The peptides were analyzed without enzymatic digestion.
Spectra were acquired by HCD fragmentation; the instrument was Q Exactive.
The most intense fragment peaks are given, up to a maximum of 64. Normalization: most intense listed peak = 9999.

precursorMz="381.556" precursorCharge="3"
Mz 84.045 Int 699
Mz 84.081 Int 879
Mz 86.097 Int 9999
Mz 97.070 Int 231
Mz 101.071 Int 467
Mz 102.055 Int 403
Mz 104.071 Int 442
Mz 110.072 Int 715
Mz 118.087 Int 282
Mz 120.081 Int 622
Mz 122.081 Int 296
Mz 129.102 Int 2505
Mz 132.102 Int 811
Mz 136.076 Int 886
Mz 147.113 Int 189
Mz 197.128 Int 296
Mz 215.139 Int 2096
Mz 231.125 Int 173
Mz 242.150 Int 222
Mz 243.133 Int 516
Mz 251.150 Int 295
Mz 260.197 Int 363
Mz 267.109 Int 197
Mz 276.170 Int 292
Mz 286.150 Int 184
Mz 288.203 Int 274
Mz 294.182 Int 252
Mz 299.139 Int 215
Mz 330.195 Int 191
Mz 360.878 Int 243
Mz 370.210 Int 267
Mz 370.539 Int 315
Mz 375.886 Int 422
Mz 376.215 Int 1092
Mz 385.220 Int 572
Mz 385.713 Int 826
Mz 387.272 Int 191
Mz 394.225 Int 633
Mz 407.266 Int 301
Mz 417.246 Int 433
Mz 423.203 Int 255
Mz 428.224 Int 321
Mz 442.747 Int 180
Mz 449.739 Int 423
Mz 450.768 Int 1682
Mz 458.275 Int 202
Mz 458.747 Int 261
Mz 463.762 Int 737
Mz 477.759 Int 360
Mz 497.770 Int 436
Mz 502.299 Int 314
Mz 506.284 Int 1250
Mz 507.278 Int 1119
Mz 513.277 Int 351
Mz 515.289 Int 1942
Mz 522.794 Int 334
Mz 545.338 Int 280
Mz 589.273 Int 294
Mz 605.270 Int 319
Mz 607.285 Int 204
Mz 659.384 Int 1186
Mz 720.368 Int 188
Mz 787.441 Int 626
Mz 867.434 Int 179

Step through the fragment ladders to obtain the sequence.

Taking the precursor at m/z 381.556 with its charge of 3+, we get a neutral mass of 1141.646 Da.

y ladder (C-terminus first), start = water + proton (19.018):
y1 132.102: +113.084 = L/I
y2 288.203: +156.101 = R
y3 417.246: +129.043 = E
y4 545.338: +128.092 = K
y5 659.384: +114.046 = N
y6 787.441: +128.057 = Q
Subtract the last y ion from the whole peptide (MH+): 355.21 = a gap (residues unknown)

The steps fix [355.21 Da]QNKERL, where a mass stands for residues that they leave open. L is written for L/I.

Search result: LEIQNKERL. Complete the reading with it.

355.21 = LEI (calculated 355.211)
Calculated mass 1141.646 Da; observed 1141.646 Da.

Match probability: 99%
Fragment ions: 86.097 is L/I immonium, 215.139 is a2, 515.289 is y8(2+), 450.768 is y7(2+), 506.284 is b8(2+), 659.384 is y5, 84.081 is K-17 immonium, 385.713 is y6-17(2+), 132.102 is y1, 84.045 is E-18 immonium, 394.225 is y6(2+), 787.441 is y6, 385.220 is y6-18(2+), 243.133 is b2, 101.071 is Q immonium, 497.770 is b8-17(2+), 417.246 is y3, 102.055 is E immonium, 545.338 is y4, 288.203 is y2, 242.150 is int(IQ), 330.195 is y5(2+), 286.150 is int(ER)